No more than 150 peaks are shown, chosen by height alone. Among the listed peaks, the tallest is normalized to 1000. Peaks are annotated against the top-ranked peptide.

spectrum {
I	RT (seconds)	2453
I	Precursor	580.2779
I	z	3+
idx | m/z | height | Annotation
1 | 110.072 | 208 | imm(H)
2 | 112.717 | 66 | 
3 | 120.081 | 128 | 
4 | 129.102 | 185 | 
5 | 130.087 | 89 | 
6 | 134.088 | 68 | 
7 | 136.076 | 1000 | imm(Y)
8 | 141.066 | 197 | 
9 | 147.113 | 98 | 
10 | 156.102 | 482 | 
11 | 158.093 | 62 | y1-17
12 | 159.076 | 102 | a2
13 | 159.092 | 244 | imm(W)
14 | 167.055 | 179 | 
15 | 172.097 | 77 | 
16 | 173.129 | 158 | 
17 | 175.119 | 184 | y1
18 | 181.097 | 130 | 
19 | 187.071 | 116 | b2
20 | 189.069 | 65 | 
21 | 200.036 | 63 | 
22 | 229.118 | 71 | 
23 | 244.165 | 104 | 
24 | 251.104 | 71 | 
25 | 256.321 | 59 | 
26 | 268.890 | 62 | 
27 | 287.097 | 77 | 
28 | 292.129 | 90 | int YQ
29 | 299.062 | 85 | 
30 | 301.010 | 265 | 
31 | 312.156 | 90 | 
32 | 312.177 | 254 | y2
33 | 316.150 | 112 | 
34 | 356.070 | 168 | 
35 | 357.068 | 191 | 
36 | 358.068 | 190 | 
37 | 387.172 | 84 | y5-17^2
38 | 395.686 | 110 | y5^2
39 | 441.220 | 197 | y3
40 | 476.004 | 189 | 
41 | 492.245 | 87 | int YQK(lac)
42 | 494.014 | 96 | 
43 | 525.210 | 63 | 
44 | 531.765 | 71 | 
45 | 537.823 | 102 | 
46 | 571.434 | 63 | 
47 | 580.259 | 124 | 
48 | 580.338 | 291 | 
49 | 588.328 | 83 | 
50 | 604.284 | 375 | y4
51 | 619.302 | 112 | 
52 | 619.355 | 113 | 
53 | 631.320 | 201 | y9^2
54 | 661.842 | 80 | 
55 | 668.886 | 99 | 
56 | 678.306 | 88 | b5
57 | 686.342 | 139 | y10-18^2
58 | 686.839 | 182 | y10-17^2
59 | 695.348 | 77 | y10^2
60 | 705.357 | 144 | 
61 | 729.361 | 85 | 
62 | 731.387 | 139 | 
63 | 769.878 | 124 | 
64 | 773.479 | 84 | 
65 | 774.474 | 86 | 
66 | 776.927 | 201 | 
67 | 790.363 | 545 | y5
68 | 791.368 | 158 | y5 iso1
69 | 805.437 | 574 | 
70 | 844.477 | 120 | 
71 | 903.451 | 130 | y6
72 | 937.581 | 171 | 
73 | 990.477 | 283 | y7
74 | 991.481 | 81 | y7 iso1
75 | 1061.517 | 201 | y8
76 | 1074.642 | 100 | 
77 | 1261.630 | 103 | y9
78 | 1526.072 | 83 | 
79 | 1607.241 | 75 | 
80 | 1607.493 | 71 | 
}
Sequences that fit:
#1 ADYQK(lac)ASIWYEHR (90%)
Mods: lactylation on K5
Formula: C79H111N21O24
Calculated monoisotopic mass: 1737.8111 Da
Intensity explained: 43%
Cleavages seen: 11 of 12
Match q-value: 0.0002
Residues whose order the peaks leave open: A1-D2

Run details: This one is from Frankliniella sp. BIOUG14947-G11. Recorded for this sample: material: whole insect; extract: anti-lactyllysine immunoaffinity enrichment. The protein sample was treated with trypsin for digestion. Instrument: Q Exactive HF, HCD.